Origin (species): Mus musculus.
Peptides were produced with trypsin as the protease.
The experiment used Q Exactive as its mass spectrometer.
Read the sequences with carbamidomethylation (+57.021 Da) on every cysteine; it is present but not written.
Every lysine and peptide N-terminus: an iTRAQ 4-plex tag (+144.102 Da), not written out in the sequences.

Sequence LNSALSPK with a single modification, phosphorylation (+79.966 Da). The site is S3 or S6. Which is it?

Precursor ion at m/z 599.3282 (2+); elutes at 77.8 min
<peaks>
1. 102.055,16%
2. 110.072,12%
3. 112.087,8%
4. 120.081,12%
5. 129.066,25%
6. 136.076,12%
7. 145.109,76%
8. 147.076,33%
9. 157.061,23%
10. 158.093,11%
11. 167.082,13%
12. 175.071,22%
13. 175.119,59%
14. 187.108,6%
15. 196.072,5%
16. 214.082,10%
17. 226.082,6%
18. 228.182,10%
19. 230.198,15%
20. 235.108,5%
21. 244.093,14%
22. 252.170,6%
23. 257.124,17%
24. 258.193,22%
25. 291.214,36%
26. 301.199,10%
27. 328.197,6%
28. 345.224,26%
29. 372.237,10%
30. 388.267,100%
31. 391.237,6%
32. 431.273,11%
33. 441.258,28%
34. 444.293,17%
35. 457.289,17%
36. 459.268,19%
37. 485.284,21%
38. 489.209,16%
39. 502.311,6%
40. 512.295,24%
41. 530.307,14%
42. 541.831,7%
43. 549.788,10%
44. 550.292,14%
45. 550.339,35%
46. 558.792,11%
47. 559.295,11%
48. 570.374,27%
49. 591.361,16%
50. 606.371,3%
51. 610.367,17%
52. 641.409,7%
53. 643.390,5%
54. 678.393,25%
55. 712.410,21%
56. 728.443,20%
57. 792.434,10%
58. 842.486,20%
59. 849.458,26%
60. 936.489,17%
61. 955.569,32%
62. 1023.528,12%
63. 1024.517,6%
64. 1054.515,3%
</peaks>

Take b3 at 459.268, b4 at 530.307 and b5 at 643.390: this evidence fits S6 and not S3. S6 bears the modification, and the peptide is LNSALS[+79.9663]PK.

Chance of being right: 0.99
Identified fragments:
| m/z | ion |
|---|---|
| 291.214 | y1 |
| 388.267 | y2 |
| 258.193 | b1 |
| 372.237 | b2 |
| 459.268 | b3 |
| 530.307 | b4 |
| 643.390 | b5 |
| 457.289 | y3-H3PO4 |
| 570.374 | y4-H3PO4 |
| 641.409 | y5-H3PO4 |
| 728.443 | y6-H3PO4 |
| 842.486 | y7-H3PO4 |
| 441.258 | b3-H2O |
| 512.295 | b4-H2O |
| 712.410 | b6-H3PO4 |
| 230.198 | a1 |
| 431.273 | a3 |
| 502.311 | a4 |
| 550.339 | prec-H3PO4++ |
| 145.109 | whole tag |